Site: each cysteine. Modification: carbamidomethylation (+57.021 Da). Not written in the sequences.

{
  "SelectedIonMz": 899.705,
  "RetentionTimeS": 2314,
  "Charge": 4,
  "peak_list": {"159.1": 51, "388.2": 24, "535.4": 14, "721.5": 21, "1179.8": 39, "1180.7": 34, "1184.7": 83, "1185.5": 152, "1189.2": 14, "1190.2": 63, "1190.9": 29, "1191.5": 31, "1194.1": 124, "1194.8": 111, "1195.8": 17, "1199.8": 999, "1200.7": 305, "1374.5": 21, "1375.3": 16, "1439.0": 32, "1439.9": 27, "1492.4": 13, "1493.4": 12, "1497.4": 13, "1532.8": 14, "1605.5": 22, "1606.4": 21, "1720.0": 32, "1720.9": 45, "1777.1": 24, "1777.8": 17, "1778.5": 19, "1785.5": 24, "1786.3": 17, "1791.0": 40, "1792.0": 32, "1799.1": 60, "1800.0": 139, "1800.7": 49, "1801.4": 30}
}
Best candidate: IQGIGAGFVPDTLNTGVYDEIIKVDNEDAFATGR (confidence 0.60)
Observed mass: 3594.791 Da
Explained peaks: {"1194.8": "y11", "1195.8": "y11 isotope"}

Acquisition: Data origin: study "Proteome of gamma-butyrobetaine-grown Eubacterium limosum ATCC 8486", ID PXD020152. The material is from Eubacterium limosum. Conditions of this sample: strain: ATCC 8486; genome: CP019962.1; material: cells; treatment: gamma-butyrobetaine as growth substrate; dose: 50 mM; medium: defined anaerobic low salt medium. Proteins were proteolysed with trypsin. Instrument used: Orbitrap Fusion. Fragment m/z values are accurate only to about 0.5.